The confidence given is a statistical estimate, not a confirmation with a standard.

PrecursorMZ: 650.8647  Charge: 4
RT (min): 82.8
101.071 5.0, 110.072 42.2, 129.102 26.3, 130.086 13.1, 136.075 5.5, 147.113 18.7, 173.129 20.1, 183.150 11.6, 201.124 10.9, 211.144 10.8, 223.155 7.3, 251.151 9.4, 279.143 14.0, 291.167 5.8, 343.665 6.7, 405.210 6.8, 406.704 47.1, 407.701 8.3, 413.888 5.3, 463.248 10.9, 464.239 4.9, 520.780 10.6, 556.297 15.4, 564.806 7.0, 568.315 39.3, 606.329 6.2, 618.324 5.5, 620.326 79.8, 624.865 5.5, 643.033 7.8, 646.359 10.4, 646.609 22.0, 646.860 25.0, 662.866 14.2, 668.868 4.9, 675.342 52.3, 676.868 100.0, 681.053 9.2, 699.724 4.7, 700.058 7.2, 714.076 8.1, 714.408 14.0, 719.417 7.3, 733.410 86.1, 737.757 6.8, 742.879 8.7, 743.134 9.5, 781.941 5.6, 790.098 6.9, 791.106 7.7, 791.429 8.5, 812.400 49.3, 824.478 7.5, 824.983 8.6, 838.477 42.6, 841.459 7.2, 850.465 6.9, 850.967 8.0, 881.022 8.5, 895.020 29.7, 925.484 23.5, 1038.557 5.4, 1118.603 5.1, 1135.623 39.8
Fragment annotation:
- y1, 147.113
- y3, 291.167
- y4, 405.210
- y6, 618.324
- y7, 675.342
- y8, 812.400
- y8++, 406.704
- y9, 925.484
- y9++, 463.248
- y11, 1135.623
- y11++, 568.315
- b4++, 279.143
- b5++, 343.665
- b7++, 464.239
- b8++, 520.780
- b9++, 556.297
- b10++, 620.326
- b10+++, 413.888
- b11++, 676.868
- b12++, 733.410
- b13++, 781.941
- b14++, 838.477
- b15++, 895.020
- b18+++, 699.724
- y1-H2O, 129.102
- y1-NH3, 130.086
- y11-NH3, 1118.603
- prec-H2O++++, 646.359
- prec-NH3++++, 646.609
- int LP-CO, 183.150
- int LP, 211.144
- int LH-CO, 223.155
- int LH, 251.151
- immonium Q, 101.071
- immonium H, 110.072
- prec-NH3++++ isotope, 646.860
- b18+++ isotope, 700.058
Candidates, best first:
- ERRDEQILAQLLPLLHGNVNGSK: 0.99
Formula: C112H190N36O35 | Calculated mass: 2599.4194 Da | Precursor mass error: +3.9 ppm | Protein match: Chromatin assembly factor 1 subunit A (CHAF1A, Q13111) | Taxon: Homo sapiens | Residues whose order the peaks leave open: E1-D4, Q6-I7, G21-S22

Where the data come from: Sample from Homo sapiens. The sample: extract: whole proteome; method: triplex SILAC (light/medium/heavy), basic reversed-phase fractionation, Q Exactive; silac mix: light DMSO, medium lenalidomide 1 uM, heavy lenalidomide 10 uM; fraction: 08. Digestion of the proteins employed trypsin. Fragmented using HCD.